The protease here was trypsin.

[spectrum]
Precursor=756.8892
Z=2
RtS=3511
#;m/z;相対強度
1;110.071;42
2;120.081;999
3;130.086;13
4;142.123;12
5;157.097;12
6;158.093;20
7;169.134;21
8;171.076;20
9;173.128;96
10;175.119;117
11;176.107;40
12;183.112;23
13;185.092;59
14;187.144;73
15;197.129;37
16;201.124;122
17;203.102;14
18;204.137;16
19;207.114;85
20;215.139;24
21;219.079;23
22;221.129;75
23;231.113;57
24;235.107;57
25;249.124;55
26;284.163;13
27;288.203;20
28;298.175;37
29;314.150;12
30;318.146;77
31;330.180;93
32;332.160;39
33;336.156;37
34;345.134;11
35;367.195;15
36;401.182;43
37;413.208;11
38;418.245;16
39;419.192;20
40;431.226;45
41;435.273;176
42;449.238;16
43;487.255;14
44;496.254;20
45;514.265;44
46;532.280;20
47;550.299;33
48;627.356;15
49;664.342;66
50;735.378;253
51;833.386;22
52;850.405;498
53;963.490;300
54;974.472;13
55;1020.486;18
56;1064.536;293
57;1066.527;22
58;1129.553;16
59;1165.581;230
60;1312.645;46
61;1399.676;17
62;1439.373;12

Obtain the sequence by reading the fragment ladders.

The neutral mass is 1511.764 Da for the 2+ precursor at m/z 756.8892.

y ladder, starting at 19.018 for water plus a proton, read from the C-terminus:
y1 175.119: +156.101 = R
y2 288.203: +113.084 = L/I
y3 435.273: +147.070 = F
y5 664.342: +229.069 = tentatively D + N, order unknown
y6 735.378: +71.036 = A
y7 850.405: +115.027 = D
y9 1064.536: +214.131 = tentatively L/I + T, order unknown
y10 1165.581: +101.045 = T
y11 1312.645: +147.064 = F
y12 1399.676: +87.031 = S
How far from the last y ion to MH+? 113.10 = L/I

The b series goes from the N-terminus, and its starting value is a proton (1.007):
b2 201.124: +200.117 = tentatively L/I + S, or T + V, order unknown
b4 449.238: +248.114 = tentatively F + T, order unknown
b ion 963.490: +514.252 = a gap of unknown composition

Given the precursor mass, the b ion at 963.490 and the y ion at 664.342 break bonds that are 114.05 apart: N
Given the precursor mass, the b ion at 963.490 and the y ion at 435.273 break bonds that are 115.02 apart: D

What the steps support is LSFT[gap 214.131]DANDFLR; they leave the rest open. L = Leu or Ile.

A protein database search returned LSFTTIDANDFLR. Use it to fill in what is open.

214.131 = TI (calculated 214.132)
Calculated mass 1511.762 Da; observed 1511.764 Da.

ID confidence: firm
Peaks accounted for: imm. F 120.081, y7+ 850.405, b9+ 963.490, y9+ 1064.536, y6+ 735.378, y10+ 1165.581, y3+ 435.273, b2+ 201.124, y1+ 175.119, a2+ 173.128, b3-H2O+ 330.180, int(SF-CO) 207.114, int(SFT-H2O) 318.146, int(FT-CO) 221.129, int(TI-CO) 187.144, y5+ 664.342, int(TT-H2O) 185.092, int(FT-H2O) 231.113, int(SF) 235.107, int(FT) 249.124, y11+ 1312.645, b4-H2O+ 431.226, int(SFT) 336.156, int(TI-H2O) 197.129, int(TI) 215.139, b2-H2O+ 183.112, y7-NH3+ 833.386, y1-NH3+ 158.093, b5-H2O+ 532.280, y2+ 288.203, y12+ 1399.676, y3-NH3+ 418.245, b4+ 449.238, int(TT) 203.102